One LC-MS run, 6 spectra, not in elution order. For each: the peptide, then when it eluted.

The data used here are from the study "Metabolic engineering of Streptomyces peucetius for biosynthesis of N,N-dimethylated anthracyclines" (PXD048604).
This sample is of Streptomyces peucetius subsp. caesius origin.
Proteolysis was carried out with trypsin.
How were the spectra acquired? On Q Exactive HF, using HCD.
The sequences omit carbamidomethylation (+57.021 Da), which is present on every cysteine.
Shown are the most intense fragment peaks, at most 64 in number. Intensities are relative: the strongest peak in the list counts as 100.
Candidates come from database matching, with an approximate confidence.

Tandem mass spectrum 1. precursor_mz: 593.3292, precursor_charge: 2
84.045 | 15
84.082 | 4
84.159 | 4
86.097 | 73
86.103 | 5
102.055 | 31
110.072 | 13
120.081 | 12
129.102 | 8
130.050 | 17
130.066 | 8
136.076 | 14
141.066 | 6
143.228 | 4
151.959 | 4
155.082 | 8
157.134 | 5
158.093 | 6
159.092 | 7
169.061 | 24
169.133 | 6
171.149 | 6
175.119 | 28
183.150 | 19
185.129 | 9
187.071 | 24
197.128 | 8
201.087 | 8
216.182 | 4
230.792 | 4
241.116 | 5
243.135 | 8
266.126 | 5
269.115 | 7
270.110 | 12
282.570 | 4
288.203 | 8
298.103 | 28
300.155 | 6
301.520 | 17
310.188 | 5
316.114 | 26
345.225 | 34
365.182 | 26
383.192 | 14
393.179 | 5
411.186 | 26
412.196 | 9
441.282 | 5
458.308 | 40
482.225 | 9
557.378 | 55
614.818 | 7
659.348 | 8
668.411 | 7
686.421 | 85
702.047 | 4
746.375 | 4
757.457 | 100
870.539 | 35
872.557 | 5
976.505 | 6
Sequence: EGELAEVLGLR [99%]
Assignments:
ion	m/z
imm E-H2O	84.045
imm L/I	86.097
a1	102.055
int(LA-CO)	157.134
y1-NH3	158.093
b2-H2O	169.061
y1	175.119
int(LA)	185.129
b2	187.071
int(AE)	201.087
int(EL)	243.135
y2	288.203
b3-H2O	298.103
int(GEL)	300.155
b3	316.114
y3	345.225
b4-H2O	411.186
y4-NH3	441.282
y4	458.308
b5-H2O	482.225
y5	557.378
y6-H2O	668.411
y6	686.421
y7	757.457
y8	870.539
RT (min): 57.3

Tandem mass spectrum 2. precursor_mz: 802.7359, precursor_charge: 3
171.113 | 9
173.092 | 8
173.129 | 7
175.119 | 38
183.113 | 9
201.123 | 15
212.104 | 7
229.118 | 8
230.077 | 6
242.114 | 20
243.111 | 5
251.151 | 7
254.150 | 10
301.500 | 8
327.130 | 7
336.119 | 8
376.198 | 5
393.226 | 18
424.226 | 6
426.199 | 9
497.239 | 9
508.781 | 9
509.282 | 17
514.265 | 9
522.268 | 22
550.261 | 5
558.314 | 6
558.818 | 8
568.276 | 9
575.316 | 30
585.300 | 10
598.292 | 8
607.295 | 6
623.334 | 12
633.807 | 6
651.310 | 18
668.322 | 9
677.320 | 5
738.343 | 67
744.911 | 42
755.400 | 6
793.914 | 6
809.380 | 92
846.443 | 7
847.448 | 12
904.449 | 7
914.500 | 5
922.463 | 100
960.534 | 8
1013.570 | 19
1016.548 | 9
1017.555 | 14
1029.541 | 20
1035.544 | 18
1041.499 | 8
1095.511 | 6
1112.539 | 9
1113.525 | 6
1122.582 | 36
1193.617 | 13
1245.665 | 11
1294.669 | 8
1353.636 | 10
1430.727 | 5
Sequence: VTAGNAAGLNDGATASIIASEEFAR [99%]
Assignments:
ion	m/z
int(GL)	171.113
int(TA)	173.092
a2	173.129
y1	175.119
b2-H2O	183.113
b2	201.123
int(ND)	230.077
int(AGN)	243.111
b3-H2O	254.150
y3-NH3	376.198
y3	393.226
b5-NH3	426.199
b6-NH3	497.239
b6	514.265
y4	522.268
b7-NH3	568.276
b7	585.300
y5	651.310
y6	738.343
b9	755.400
y7	809.380
y8-H2O	904.449
y8	922.463
y9	1035.544
b12	1041.499
b13-NH3	1095.511
b13	1112.539
y10	1122.582
y11	1193.617
y12	1294.669
b16-H2O	1353.636
RT (min): 52.5

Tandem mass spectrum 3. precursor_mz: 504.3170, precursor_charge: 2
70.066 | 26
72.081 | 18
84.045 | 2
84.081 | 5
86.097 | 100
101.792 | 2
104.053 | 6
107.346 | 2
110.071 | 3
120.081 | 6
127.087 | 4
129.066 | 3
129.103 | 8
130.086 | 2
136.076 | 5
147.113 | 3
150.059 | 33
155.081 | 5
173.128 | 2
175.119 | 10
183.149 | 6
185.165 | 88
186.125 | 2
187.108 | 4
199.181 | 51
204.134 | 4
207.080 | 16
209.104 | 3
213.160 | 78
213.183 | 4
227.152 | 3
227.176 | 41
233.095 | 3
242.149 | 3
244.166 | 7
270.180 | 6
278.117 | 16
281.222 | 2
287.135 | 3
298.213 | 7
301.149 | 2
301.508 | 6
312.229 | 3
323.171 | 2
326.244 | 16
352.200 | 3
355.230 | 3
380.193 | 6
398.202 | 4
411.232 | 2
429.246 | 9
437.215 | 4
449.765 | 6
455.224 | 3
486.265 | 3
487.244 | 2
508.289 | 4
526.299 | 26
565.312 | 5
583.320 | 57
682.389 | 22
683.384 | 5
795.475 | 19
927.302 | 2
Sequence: IVLVGPPGAGK [99%]
Assignments:
ion	m/z
imm P	70.066
imm V	72.081
imm K-NH3	84.081
imm L/I	86.097
int(GP-CO)	127.087
int(GA)	129.066
y1-H2O	129.103
y1-NH3	130.086
y1	147.113
int(GP)	155.081
a2	185.165
y2-H2O	186.125
y2-NH3	187.108
y2	204.134
b2	213.160
int(LVG)	270.180
int(VLV)	312.229
int(PPGA)	323.171
b3	326.244
int(PPGAG)	380.193
y5	429.246
y6	526.299
y7	583.320
y8	682.389
y9	795.475
RT (min): 37.7

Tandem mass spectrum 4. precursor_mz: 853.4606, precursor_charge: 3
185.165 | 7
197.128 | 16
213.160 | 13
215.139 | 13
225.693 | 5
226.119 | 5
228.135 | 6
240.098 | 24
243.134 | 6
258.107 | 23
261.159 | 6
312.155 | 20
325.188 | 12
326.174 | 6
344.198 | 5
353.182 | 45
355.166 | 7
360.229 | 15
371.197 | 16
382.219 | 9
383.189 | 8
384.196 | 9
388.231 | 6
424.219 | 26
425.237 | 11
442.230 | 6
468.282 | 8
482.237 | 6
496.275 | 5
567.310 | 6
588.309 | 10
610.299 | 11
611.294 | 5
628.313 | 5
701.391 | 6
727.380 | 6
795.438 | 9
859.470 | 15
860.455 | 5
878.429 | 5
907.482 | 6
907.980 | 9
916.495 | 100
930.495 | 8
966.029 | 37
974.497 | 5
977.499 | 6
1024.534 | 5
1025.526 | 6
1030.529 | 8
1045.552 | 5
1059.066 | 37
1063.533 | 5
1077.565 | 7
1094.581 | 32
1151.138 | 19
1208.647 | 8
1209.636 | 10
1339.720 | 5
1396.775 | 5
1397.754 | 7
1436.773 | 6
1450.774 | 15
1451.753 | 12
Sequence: EQLAWVPQRPYLFAGTIAENVR [99%]
Assignments:
ion	m/z
int(VP)	197.128
int(TI)	215.139
int(PQ)	226.119
b2-H2O	240.098
b2	258.107
int(LF)	261.159
int(VPQ)	325.188
b3-H2O	353.182
b3	371.197
int(PQR)	382.219
y3	388.231
b4-H2O	424.219
b4	442.230
y5	588.309
b5-H2O	610.299
b5-NH3	611.294
b5	628.313
y6	701.391
b6	727.380
y14-NH3^2	795.438
y8	859.470
y16-H2O^2	907.482
y16-NH3^2	907.980
y16^2	916.495
y9	930.495
y17^2	966.029
b17-NH3^2	977.499
y18^2	1059.066
y10	1077.565
y19^2	1094.581
y20^2	1151.138
y13	1450.774
RT (min): 63.1

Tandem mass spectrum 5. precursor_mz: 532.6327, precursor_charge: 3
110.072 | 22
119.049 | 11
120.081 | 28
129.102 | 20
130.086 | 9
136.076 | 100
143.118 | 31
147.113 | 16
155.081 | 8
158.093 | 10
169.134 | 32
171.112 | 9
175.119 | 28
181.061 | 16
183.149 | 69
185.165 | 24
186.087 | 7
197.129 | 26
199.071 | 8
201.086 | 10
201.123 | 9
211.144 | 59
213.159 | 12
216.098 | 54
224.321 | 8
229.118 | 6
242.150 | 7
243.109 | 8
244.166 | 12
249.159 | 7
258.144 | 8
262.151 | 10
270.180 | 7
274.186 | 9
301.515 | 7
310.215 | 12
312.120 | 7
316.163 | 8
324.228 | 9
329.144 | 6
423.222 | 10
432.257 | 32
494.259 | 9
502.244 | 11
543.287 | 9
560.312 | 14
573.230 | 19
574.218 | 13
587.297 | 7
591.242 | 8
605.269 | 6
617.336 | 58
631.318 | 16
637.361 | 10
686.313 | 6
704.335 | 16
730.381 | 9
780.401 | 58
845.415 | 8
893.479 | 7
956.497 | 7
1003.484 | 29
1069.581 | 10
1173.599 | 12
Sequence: LPLVGIGTDVHAFEK [99%]
Assignments:
ion	m/z
imm H	110.072
imm F	120.081
y1-H2O	129.102
y1-NH3	130.086
y1	147.113
a2	183.149
b2	211.144
y2-H2O	258.144
int(LVG)	270.180
int(PLV)	310.215
y5^2	316.163
b3	324.228
y3	423.222
y4	494.259
y9^2	502.244
y11^2	587.297
y5	631.318
y6	730.381
y7	845.415
y9	1003.484
y11	1173.599
Probable second peptide in the scan: QAEFDILYGQGISR [z=3] - y1 175.119, y2 262.151, b3 329.144, y4 432.257, y5 560.312, b5 591.242, y6 617.336, y7 780.401, y8 893.479
RT (min): 52.4

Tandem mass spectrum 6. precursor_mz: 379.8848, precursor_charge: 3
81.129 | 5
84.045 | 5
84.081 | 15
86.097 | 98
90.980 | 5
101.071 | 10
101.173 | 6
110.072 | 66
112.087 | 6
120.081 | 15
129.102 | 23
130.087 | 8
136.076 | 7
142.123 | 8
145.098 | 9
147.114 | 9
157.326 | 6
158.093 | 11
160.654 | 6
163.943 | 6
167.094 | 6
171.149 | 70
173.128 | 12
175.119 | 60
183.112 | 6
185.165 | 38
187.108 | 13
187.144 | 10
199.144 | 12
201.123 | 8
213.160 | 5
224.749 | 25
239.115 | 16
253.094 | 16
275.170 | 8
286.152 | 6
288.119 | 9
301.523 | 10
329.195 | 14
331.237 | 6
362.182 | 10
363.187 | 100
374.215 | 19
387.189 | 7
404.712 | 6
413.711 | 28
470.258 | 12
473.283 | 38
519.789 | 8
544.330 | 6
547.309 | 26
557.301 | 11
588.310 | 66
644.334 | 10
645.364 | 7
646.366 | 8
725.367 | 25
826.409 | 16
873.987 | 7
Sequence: VVLTHDVAQR [99%]
Assignments:
ion	m/z
imm Q-NH3	84.045
imm L/I	86.097
imm Q	101.071
imm H	110.072
imm R-NH3	112.087
y1-NH3	158.093
a2	171.149
y1	175.119
int(VL-CO)	185.165
b2	199.144
int(VL)	213.160
int(TH)	239.115
int(HD)	253.094
y2-NH3	286.152
y6^2	363.187
y3	374.215
y7^2	413.711
y8^2	470.258
y4	473.283
y9^2	519.789
y5	588.310
y6	725.367
RT (min): 23.3